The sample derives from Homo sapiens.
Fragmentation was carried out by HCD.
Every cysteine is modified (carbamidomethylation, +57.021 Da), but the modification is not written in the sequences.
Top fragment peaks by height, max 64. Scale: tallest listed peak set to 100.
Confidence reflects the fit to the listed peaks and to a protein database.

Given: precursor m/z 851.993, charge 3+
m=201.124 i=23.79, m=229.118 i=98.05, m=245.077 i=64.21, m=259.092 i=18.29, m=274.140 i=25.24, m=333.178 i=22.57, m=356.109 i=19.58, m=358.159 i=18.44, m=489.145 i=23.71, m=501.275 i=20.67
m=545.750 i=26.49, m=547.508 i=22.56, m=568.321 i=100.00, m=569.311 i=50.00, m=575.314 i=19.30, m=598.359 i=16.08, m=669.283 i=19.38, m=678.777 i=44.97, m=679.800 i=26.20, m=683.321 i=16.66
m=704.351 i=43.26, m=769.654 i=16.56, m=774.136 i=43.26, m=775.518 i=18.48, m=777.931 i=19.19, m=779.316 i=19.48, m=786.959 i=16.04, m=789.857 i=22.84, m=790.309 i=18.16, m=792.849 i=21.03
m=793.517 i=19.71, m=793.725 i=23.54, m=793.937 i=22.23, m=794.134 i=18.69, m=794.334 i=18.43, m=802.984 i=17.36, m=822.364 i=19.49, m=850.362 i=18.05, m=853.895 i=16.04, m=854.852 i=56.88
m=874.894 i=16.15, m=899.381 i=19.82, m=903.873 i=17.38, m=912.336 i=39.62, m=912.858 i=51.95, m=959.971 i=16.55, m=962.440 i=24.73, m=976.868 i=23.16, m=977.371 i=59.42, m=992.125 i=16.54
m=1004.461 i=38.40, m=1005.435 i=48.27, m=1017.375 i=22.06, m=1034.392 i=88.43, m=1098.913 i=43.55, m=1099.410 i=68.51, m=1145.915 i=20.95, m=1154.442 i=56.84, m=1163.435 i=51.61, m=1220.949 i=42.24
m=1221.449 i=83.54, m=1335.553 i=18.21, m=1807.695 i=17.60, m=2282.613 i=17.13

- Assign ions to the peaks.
  333.178	y3 +GEK
575.314	y6 +GGK
704.351	y7 +E
962.440	y9 +EE
1335.553	y12 +DEE
790.309	y14^2 +DE
854.852	y15^2 +E
912.336	y16^2 +D
976.868	y17^2 +E
1034.392	y18^2 +D
1098.913	y19^2 +E
1163.435	y20^2 +E
1220.949	y21^2 +D
229.118	b2 +LD
358.159	b3 +E
501.275	y5-NH3
1154.442	y20-H2O^2
201.124	a2
489.145	internal DEED
1099.410	y19^2 isotope
1221.449	y21^2 isotope

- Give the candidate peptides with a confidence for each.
  1) LDEEDEDEDEDEEEEEGGKGEK [99%]

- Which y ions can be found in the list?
  y3, y6, y7, y9, y12, y14, y15, y16, y17, y18, y19, y20 and y21.

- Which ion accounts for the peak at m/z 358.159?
  What appears at m/z 358.159 is b3, namely the first 3 residues (LDE), charge 1+.

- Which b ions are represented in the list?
  b2 and b3.

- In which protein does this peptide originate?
  Acidic leucine-rich nuclear phosphoprotein 32 family member B (ANP32B, Q92688), residues 218 to 239.